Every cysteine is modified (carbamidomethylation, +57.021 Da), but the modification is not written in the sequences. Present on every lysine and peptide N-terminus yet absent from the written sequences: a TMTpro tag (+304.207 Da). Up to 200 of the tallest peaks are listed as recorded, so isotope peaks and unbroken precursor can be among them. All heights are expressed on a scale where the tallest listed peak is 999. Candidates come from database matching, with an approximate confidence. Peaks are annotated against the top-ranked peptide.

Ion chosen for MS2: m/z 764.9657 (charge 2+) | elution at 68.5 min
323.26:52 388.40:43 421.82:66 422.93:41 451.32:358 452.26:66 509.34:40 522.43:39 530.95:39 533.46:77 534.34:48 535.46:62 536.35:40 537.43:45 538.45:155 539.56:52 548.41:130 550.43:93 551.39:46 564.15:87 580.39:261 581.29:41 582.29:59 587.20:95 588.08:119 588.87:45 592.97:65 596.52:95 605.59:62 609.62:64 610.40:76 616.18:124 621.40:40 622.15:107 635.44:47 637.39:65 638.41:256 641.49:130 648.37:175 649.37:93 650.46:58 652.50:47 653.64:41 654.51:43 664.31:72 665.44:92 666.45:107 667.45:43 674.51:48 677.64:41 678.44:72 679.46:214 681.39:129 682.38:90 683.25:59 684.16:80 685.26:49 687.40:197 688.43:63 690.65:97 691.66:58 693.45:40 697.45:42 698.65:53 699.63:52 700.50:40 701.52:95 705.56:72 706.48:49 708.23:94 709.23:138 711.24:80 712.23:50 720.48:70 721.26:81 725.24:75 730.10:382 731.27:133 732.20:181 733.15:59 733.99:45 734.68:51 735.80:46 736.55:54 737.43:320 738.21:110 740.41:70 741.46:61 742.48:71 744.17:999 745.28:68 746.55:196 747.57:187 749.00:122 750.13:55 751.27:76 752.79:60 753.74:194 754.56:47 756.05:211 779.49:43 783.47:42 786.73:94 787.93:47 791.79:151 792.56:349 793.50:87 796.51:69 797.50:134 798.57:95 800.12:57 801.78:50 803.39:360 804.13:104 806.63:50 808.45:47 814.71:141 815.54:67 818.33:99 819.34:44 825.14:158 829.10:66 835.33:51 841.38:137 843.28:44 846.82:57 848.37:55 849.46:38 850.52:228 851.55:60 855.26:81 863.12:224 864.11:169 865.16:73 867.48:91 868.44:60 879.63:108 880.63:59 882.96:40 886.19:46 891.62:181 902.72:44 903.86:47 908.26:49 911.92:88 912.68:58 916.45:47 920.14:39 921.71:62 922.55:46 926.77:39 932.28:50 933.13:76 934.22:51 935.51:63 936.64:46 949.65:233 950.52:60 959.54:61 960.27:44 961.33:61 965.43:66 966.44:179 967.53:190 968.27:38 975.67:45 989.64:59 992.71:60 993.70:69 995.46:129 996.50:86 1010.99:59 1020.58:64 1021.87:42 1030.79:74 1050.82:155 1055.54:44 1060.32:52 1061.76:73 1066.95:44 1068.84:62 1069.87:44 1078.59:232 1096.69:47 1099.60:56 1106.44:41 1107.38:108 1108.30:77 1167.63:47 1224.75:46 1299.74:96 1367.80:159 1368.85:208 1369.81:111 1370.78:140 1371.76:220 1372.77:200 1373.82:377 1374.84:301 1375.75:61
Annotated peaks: 451.32 = y1 +K, 580.39 = y2 +E, 679.46 = y3 +V, 792.56 = y4 +L, 891.62 = y5 +V, 509.34 = b2 +GF, 638.41 = b3 +E, 737.43 = b4 +V, 850.52 = b5 +L, 949.65 = b6 +V, 1078.59 = b7 +E, 610.40 = a3, 756.05 = p-H2O 2+, 452.26 = y1 iso1, 581.29 = y2 iso1, 793.50 = y4 iso1, 851.55 = b5 iso1, 950.52 = b6 iso1
Candidate sequences:
1. GFEVLVEK - fairly confident, 90%
Modifications: only the fixed ones
Formula: C59[13C]14H119N11[15N]4O19
Calculated monoisotopic mass: 1527.9158 Da
Mass error: +0.7 ppm
Explained intensity: 17%
Backbone bonds with an ion: 6 of 7
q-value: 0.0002
Protein: Phosphatidylinositol-3,5-bisphosphate 3-phosphatase MTMR2 (MTMR2, Q13614)
Residues: 444-451
Observed mass: 1527.917 Da

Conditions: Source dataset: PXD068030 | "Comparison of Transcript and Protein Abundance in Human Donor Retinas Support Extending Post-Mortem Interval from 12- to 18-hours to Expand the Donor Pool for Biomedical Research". This one is from Homo sapiens. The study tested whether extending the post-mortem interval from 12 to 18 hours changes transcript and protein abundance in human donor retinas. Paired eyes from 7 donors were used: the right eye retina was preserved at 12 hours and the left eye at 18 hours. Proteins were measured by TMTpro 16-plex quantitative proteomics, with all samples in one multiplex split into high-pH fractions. Recorded for this sample: material: retina (macular punch inferior to fovea); mixed in multiplex: post-mortem interval 12 h and 18 h, 7 donors; fraction: high pH fraction 29% acetonitrile. Protease: trypsin. Note that the data were acquired on Orbitrap Eclipse with CID fragmentation. The fragment scans are low resolution (about ±0.5 m/z).